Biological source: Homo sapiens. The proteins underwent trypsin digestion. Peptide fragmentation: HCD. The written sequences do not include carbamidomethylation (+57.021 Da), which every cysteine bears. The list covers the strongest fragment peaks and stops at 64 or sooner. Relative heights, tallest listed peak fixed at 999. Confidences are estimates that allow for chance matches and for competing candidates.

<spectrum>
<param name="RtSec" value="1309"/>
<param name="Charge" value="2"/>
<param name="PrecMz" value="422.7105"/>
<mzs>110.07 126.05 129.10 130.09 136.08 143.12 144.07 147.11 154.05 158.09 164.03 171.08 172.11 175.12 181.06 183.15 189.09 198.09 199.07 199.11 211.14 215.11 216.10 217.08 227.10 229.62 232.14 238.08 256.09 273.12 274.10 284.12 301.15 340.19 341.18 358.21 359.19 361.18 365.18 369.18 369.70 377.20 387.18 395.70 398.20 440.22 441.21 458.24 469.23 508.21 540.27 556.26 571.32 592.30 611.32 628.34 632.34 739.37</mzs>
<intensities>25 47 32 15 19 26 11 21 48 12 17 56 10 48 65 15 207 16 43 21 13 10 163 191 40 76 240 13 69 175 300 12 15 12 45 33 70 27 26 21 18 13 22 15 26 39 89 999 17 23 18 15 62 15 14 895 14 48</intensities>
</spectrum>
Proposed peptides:
1) SQ(deam)GLPEGR, probability 0.98
Calculated monoisotopic mass: 843.4086 Da | Precursor error: -2.6 ppm | Matched intensity: 77% | Observed mass: 843.406 Da
Assignments: 175.12 (y1+), 232.14 (y2+), 361.18 (y3+), 458.24 (y4+), 229.62 (y4++), 571.32 (y5+), 628.34 (y6+), 217.08 (b2+), 274.10 (b3+), 387.18 (b4+), 158.09 (y1-NH3+), 215.11 (y2-NH3+), 440.22 (y4-H2O+), 441.21 (y4-NH3+), 611.32 (y6-NH3+), 739.37 (y7-H2O+), 199.07 (b2-H2O+), 256.09 (b3-H2O+), 369.18 (b4-H2O+), 189.09 (a2+), 359.19 (a4+), 183.15 (int. LP-CO), 199.11 (int. PE-CO), 211.14 (int. LP), 227.10 (int. PE), 284.12 (int. PEG), 340.19 (int. LPE)